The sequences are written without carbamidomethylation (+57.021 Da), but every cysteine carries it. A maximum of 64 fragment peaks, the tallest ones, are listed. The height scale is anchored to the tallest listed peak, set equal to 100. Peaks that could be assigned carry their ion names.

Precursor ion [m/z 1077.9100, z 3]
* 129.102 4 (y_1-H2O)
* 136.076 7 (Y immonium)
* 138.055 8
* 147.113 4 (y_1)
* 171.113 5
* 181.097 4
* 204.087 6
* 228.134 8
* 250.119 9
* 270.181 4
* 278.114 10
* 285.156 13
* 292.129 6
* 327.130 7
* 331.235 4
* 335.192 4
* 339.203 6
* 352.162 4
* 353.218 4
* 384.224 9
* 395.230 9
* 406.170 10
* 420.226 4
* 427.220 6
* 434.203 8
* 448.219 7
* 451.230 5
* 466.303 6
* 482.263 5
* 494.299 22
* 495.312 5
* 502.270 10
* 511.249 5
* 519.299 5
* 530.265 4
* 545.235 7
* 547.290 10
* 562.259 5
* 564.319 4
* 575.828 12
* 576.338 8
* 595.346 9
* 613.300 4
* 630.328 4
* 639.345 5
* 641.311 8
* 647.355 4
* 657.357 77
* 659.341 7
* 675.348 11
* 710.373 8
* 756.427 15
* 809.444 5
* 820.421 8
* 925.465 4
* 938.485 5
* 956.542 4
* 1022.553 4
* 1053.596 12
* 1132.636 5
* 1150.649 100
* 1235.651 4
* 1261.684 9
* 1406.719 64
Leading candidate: CQYVEKN(+0.98)EVPSALPAHEKPKAVKNVGLPK
Estimated probability: 0.25
Alternatives: CQYVEKNEVPSALPAHEKPKAVKN(+0.98)VGLPK [0.15]; CQ(+0.98)YVEKNEVPSALPAHEKPKAVKNVGLPK [0.15]
Precursor neutral mass: 3230.708 Da

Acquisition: organism=Homo sapiens. Fragmentation technique: HCD.